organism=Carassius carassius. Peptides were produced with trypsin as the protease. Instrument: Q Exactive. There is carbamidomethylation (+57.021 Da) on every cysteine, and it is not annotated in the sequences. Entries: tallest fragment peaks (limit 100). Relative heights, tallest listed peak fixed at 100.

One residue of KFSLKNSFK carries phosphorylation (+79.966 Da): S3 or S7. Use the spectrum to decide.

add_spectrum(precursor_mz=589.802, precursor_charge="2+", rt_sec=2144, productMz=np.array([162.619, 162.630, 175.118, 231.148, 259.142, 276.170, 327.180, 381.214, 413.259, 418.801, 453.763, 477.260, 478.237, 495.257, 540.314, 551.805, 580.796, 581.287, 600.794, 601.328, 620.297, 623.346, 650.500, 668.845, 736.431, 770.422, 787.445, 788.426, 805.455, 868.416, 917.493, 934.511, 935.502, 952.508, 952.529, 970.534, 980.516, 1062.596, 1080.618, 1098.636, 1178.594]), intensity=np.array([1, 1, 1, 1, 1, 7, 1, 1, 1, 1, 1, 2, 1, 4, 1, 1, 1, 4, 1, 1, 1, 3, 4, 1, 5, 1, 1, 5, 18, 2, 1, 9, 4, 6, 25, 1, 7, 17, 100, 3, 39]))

The position is S3, as in KFS[Phospho]LKNSFK. Modification at S3 explains y4 at 495.257, y5 at 623.346 and y6 at 736.431; modification at S7 does not.

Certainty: 0.99
Interpreted peaks:
1178.594 prec
952.529 y8-H3PO4
805.455 y7-H3PO4
934.511 b8-H3PO4
276.170 b2
736.431 y6
495.257 y4
581.287 prec-NH3++
623.346 y5
580.796 prec-H2O++
787.445 b7-H3PO4
259.142 b2-NH3
478.237 y4-NH3
381.214 y3